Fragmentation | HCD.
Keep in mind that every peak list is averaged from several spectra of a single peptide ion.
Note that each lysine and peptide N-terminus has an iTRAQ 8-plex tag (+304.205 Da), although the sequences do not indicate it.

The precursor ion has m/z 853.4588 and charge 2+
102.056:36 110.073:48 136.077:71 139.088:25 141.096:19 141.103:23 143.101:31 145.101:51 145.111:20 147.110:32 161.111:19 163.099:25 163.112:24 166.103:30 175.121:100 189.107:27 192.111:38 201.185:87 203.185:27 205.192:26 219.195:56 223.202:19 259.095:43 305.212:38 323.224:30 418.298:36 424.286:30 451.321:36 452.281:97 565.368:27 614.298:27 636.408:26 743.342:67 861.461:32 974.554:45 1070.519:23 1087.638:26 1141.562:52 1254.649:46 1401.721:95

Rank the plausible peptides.
#1 FIALVDEFYER, probability 0.99

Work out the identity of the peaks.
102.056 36 immonium E
110.073 48 ?
136.077 71 immonium Y
139.088 25 ?
141.096 19 ?
141.103 23 ?
143.101 31 ?
145.101 51 ?
145.111 20 ?
147.110 32 ?
161.111 19 ?
163.099 25 ?
163.112 24 ?
166.103 30 ?
175.121 100 y1
189.107 27 ?
192.111 38 ?
201.185 87 ?
203.185 27 ?
205.192 26 ?
219.195 56 ?
223.202 19 ?
259.095 43 ?
305.212 38 cleaved tag
323.224 30 ?
418.298 36 ?
424.286 30 a1
451.321 36 ?
452.281 97 b1
565.368 27 b2
614.298 27 y4
636.408 26 b3
743.342 67 y5
861.461 32 ?
974.554 45 ?
1070.519 23 y8
1087.638 26 ?
1141.562 52 y9
1254.649 46 y10
1401.721 95 ?